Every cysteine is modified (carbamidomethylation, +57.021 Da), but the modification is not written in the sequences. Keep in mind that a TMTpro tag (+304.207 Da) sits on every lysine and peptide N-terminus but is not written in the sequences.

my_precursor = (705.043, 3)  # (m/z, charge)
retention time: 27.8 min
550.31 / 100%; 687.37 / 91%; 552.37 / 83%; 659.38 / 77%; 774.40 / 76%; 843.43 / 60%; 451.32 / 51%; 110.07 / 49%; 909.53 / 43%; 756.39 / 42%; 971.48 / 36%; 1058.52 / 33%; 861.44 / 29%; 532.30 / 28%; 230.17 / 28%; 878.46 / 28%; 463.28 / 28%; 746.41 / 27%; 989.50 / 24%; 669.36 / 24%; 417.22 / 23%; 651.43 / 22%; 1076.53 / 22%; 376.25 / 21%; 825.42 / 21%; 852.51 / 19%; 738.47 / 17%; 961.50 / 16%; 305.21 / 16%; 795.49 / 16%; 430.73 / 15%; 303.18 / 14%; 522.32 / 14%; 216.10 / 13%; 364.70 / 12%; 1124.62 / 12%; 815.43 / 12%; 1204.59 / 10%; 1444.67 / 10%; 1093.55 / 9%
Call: ASSHSSQSQGGGSVTK
ID confidence: very high
Theoretical neutral mass: 2112.1057 Da | Bond coverage: 15 of 15 | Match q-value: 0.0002 | Observed mass: 2112.107 Da | Order taken from the database: none
Matched peaks: 110.07 = H immonium; 216.10 = internal SQ; 305.21 = cleaved tag; 376.25 = b1; 451.32 = y1; 463.28 = b2; 522.32 = a3; 532.30 = b3-H2O; 550.31 = b3; 552.37 = y2; 651.43 = y3; 659.38 = a4; 669.36 = b4-H2O; 687.37 = b4; 738.47 = y4; 746.41 = a5; 756.39 = b5-H2O; 774.40 = b5; 795.49 = y5; 843.43 = b6-H2O; 852.51 = y6; 861.44 = b6; 909.53 = y7; 961.50 = a7; 971.48 = b7-H2O; 989.50 = b7; 1058.52 = b8-H2O; 1076.53 = b8; 1124.62 = y9; 1204.59 = b9; 1444.67 = b13-H2O

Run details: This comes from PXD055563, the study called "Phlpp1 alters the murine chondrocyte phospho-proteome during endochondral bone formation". Sample source (organism): Mus musculus. Sample details: material: chondrocytes; extract: total protein (unenriched); fraction: 03. For digestion, trypsin was used. Recorded on Orbitrap Fusion Lumos.